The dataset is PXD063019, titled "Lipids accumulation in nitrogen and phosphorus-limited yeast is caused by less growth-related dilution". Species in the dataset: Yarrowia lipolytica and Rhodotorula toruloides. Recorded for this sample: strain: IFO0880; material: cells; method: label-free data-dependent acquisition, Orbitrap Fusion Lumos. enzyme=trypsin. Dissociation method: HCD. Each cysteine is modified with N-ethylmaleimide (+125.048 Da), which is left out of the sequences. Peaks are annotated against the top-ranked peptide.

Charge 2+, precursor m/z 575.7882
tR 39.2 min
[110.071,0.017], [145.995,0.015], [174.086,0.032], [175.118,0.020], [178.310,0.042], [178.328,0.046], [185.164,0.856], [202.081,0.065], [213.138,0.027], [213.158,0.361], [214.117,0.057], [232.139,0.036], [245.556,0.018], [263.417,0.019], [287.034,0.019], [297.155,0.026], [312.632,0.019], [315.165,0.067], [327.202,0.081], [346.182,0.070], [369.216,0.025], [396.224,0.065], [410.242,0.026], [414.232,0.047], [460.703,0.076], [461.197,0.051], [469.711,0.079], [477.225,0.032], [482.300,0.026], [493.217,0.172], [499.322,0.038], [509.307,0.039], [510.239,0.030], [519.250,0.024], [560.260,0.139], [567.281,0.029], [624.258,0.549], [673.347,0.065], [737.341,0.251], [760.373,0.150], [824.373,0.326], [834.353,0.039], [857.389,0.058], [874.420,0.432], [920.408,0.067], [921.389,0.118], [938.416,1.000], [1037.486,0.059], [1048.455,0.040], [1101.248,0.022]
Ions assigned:
175.118	y1 +R
232.139	y2 +G
346.182	y3 +N
493.217	y4 +M[Oxidation]
624.258	y5 +M
312.632	y5++
737.341	y6 +L
824.373	y7 +S
938.416	y8 +N
469.711	y8++
1037.486	y9 +V
519.250	y9++
213.158	b2 +LV
327.202	b3 +N
414.232	b4 +S
560.260	y5-CH4SO
673.347	y6-CH4SO
760.373	y7-CH4SO
874.420	y8-CH4SO
920.408	y8-H2O
921.389	y8-NH3
460.703	y8-H2O++
461.197	y8-NH3++
510.239	y9-H2O++
396.224	b4-H2O
509.307	b5-H2O
185.164	a2
567.281	parent-NH3++
174.086	int(NS-CO)
202.081	int(NS)
214.117	int(VN)
297.155	int(NSL-H2O)
315.165	int(NSL)
Peptide call: LVNSLMM[Oxidation]NGR
Conf.: 95%
Alternative assignments: LVNSLM[Oxidation]MNGR (confidence 5%)
Mods: oxidation on M7; Share of listed intensity explained: 91%; Bond coverage: 9 of 9; Precursor neutral mass: 1149.562 Da; Order not shown by the fragments: none